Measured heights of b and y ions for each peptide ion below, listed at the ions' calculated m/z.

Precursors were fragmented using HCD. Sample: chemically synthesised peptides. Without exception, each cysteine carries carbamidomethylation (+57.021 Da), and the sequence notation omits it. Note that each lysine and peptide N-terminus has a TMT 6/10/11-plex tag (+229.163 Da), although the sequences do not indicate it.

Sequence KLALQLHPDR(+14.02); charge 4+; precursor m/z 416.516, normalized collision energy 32
189.135	21 y1
201.111	7 y3++
269.640	8 y4++
294.218	2 b1++
304.162	3 y2
350.760	4 b2++
386.278	27 b3++
401.214	76 y3
421.616	2 b7+++
442.820	39 b4++
506.850	100 b5++
538.273	13 y4
563.392	30 b6++
651.357	5 y5
779.416	1 y6
884.633	2 b4
1012.692	2 b5

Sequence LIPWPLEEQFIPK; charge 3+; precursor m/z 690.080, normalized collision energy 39
237.168	5 y2++
343.254	9 b1
376.276	16 y1
456.338	39 b2
473.328	100 y2
553.391	3 b3
586.413	12 y3
733.481	6 y4
739.470	52 b4
949.607	7 b6
990.582	1 y6
1078.650	5 b7
1207.692	3 b8
1335.751	3 b9

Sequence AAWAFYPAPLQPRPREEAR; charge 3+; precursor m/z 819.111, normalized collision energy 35
175.119	88 y1
246.156	88 y2
301.207	75 b1
372.244	88 b2
375.199	25 y3
504.241	12 y4
558.324	62 b3
629.361	88 b4
757.395	25 y6
758.921	25 y13++
776.429	100 b5
840.452	12 y14++
913.987	25 y15++
939.493	75 b6
949.505	38 y16++
1042.545	25 y17++
1078.063	25 y18++
1105.589	25 b17++
1107.583	25 b8
1141.108	62 b18++